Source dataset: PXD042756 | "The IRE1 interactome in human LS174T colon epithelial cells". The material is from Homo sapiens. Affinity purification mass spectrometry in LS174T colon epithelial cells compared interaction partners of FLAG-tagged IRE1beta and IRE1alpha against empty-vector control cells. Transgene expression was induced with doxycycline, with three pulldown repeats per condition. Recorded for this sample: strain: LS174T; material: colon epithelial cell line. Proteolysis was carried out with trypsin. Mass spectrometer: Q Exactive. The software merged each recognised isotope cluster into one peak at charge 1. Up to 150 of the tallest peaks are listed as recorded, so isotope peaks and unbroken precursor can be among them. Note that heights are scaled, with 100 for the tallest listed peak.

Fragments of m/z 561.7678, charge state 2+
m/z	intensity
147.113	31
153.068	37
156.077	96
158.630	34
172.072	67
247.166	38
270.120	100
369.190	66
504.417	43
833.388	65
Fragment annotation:
156.077 → y1+ +H
270.120 → y2+ +N
369.190 → y3+ +V
172.072 → b2+ +GN
833.388 → y8-NH3+
Peptide candidates:
  GNTSGSHIVNH, fair
Neutral mass: 1121.521 Da